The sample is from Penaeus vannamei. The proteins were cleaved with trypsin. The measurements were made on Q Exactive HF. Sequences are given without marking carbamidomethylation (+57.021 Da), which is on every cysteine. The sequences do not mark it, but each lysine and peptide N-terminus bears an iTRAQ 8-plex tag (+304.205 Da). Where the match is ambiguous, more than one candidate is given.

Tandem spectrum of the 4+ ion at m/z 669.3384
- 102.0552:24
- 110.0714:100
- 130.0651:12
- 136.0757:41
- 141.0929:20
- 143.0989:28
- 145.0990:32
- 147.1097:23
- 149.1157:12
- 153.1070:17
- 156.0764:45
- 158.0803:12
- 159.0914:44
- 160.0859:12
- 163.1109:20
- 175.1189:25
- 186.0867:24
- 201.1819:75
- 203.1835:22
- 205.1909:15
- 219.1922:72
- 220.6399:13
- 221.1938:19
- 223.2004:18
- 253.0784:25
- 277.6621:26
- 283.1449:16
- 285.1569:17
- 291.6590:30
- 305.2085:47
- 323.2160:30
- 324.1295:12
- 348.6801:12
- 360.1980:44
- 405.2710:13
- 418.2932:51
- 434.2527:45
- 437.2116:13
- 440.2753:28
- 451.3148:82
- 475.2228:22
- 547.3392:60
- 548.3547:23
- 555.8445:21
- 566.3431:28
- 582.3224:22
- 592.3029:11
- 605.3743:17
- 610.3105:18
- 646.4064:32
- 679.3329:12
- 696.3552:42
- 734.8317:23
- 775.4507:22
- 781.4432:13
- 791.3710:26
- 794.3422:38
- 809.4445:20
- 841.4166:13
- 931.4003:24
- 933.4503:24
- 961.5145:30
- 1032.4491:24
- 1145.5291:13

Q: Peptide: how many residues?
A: Residue count: 22.

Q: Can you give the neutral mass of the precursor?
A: First m/z − 1.00728, then × 4: 2673.324 Da.

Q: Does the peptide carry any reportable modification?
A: Negative.

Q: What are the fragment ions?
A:
mz,ion
175.1189,y1
360.1980,y3
475.2228,y4
794.3422,y7
931.4003,y8
1032.4491,y9
1145.5291,y10
734.8317,y13(2+)
791.3710,y14(2+)
933.4503,y17(2+)
679.3329,y19(3+)
582.3224,b2
696.3552,b4
809.4445,b5
285.1569,GQV internal
324.1295,GHE internal
437.2116,IGHE internal
102.0552,immonium E
110.0714,immonium H
136.0757,immonium Y

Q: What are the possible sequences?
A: NYGGIGQVIGHEITHGFDDQGR
Probability correct: 99%
Other possibilities: nothing close

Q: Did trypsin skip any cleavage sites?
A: None were missed.